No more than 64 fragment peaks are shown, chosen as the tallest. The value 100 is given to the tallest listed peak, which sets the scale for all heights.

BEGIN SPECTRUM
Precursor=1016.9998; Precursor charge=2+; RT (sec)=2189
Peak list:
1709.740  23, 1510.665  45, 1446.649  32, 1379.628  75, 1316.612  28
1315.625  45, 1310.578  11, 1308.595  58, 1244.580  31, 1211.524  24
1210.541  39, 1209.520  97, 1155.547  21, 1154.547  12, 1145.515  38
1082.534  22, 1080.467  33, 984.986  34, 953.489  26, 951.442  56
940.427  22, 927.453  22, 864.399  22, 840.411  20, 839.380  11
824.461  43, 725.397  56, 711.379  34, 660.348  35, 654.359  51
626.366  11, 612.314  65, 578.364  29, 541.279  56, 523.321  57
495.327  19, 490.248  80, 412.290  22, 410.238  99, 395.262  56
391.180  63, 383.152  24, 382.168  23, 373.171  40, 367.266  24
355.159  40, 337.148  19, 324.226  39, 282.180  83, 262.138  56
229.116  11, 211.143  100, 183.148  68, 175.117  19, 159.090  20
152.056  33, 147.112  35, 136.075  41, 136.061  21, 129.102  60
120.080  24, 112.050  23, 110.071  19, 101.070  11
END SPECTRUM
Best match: IPLAQMAVEESGM[Oxidation]GIVEDK (high)
Modifications: oxidation on M13; Monoisotopic mass: 2031.9857 Da; Mass error: -0.3 ppm; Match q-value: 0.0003; From protein: Aldehyde-alcohol dehydrogenase (VC_2033, Q9KQG5); Residues: 47-65; Observed mass: 2031.985 Da; Stretches of unproven order: I1-P2, G12-M13, G14-I15
Ion assignments: imm Q at 101.070 | y1-H2O at 129.102 | y1 at 147.112 | a2 at 183.148 | b2 at 211.143 | int. VE at 229.116 | y2 at 262.138 | int. PLA at 282.180 | b3 at 324.226 | a4 at 367.266 | y3-H2O at 373.171 | y3 at 391.180 | b4 at 395.262 | int. PLAQ at 410.238 | y4 at 490.248 | a5 at 495.327 | b5 at 523.321 | int. PLAQM at 541.279 | int. PLAQMA at 612.314 | a6 at 626.366 | b6 at 654.359 | y6 at 660.348 | b7 at 725.397 | b8 at 824.461 | y8 at 864.399 | y9 at 951.442 | y10 at 1080.467 | b10 at 1082.534 | y11 at 1209.520 | y12 at 1308.595 | y13-CH4SO at 1315.625 | y13 at 1379.628 | y14 at 1510.665 | y16 at 1709.740

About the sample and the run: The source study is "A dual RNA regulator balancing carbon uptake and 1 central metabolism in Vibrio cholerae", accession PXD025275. The sample was taken from Vibrio cholerae O1 biovar El Tor str. N16961. Co-immunoprecipitation proteomics to identify proteins binding the small protein VcdP in Vibrio cholerae. Wild-type cells carrying an empty vector control or a SPA-tagged VcdP over-expression plasmid were pulled down with anti-FLAG antibody, in three replicates each. Proteolysis: trypsin. Spectra were recorded on Q Exactive Plus using HCD fragmentation.